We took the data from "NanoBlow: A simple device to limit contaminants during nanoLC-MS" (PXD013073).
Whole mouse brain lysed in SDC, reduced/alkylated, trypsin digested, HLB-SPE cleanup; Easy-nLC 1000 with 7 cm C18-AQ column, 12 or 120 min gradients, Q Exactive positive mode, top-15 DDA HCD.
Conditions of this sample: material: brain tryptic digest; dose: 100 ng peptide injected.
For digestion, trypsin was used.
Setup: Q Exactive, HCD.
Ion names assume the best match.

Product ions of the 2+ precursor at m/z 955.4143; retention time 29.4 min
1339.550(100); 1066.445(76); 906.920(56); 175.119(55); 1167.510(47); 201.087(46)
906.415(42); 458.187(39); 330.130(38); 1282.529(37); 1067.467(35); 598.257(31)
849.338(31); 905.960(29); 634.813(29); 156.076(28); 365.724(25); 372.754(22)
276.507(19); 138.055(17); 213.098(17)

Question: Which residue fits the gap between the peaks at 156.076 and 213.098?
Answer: Taking the difference yields 57.022, in agreement with glycine (G), residue mass 57.021.

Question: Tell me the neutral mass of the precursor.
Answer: Computed: 1908.814 Da. Method: (m/z − 1.00728) × 2.

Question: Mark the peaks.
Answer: 156.076 y1+; 213.098 y2+; 598.257 y6+; 1066.445 y10+; 1167.510 y11+; 1282.529 y12+; 1339.550 y13+; 201.087 b2+; 330.130 b3+; 458.187 b5+

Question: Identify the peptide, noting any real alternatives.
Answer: AEEAGIGDTPNQEDQAAGH
ID confidence: 0.99

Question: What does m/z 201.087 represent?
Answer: The ion at m/z 201.087 is b2+, corresponding to the first 2 residues (AE), charge 1+.

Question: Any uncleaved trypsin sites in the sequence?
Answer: None present.

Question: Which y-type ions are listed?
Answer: y1, y2, y6, y10, y11, y12 and y13.